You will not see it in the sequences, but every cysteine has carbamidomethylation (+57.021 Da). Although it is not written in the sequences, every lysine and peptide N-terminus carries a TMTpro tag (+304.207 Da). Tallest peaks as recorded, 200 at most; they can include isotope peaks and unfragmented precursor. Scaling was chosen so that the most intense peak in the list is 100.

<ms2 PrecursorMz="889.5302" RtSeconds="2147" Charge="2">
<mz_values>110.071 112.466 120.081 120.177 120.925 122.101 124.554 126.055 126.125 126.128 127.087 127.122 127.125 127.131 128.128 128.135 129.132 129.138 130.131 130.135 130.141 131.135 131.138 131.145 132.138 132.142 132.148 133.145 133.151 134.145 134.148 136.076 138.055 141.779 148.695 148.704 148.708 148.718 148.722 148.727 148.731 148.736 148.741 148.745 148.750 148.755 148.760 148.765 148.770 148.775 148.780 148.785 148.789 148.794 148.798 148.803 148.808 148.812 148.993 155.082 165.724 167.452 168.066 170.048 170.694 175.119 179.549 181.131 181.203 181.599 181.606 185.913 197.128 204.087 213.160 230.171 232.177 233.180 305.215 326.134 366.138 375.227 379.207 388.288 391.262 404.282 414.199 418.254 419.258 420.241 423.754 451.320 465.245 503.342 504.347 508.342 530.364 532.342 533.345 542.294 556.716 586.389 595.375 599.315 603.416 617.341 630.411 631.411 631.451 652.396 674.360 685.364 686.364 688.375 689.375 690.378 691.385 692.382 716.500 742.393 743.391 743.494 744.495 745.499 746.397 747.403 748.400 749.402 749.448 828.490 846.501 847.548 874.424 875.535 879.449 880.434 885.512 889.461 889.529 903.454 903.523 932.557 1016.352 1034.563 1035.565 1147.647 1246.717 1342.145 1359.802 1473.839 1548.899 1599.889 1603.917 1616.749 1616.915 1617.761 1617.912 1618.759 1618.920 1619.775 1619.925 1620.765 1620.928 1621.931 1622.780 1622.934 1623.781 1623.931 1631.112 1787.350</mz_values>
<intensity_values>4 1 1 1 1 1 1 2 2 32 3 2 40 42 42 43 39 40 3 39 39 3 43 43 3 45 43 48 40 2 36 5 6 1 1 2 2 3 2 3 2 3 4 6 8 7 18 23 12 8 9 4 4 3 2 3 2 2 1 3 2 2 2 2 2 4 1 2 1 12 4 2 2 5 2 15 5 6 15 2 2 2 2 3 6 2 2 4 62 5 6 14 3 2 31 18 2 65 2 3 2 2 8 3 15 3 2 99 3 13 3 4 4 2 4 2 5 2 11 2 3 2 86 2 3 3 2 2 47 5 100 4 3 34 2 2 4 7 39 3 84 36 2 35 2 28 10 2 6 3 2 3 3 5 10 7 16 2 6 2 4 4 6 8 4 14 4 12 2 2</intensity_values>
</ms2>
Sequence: NIVLMGPPGSGK (confidence 0.99)
PTMs: only the fixed ones
Calculated mass: 1777.0417 Da
Intensity explained: 77%
Organism: Mus musculus
Neutral mass: 1777.046 Da
Order not fixed by the main ion series: none
Annotation:
reporter 126.125
reporter 126.128
int(GP-CO) 127.087
reporter 127.122
reporter 127.125
reporter 127.131
reporter 128.128
reporter 128.135
reporter 129.132
reporter 129.138
reporter 130.131
reporter 130.135
reporter 130.141
reporter 131.135
reporter 131.138
reporter 131.145
reporter 132.138
reporter 132.142
reporter 132.148
reporter 133.145
reporter 133.151
reporter 134.145
reporter 134.148
int(GP) 155.082
int(IV) 213.160
tag ion 305.215
a1+ 391.262
b1+ 419.258
y6++ 423.754
y1+ 451.320
a2+ 504.347
y2+ 508.342
b2+ 532.342
b2+ 13C 533.345
y3+ 595.375
a3+ 603.416
b3+ 631.411
y4+ 652.396
a4+ 716.500
b4+ 744.495
b4+ 13C 745.499
y5+ 749.448
y6-H2O+ 828.490
y6+ 846.501
b5+ 875.535
y7-H2O+ 885.512
precursor++ 889.529
y7+ 903.523
b6+ 932.557
y8+ 1034.563
y8+ 13C 1035.565
y9+ 1147.647
y10+ 1246.717
y11+ 1359.802

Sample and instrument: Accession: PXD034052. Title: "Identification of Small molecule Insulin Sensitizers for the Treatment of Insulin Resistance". Material from Mus musculus was analysed. Recorded for this sample: multiplex: pooled TMTpro-16plex channels of mixed experimental conditions. Digestion of the proteins employed trypsin. The instrument in this experiment was Orbitrap Eclipse; ions were fragmented by HCD.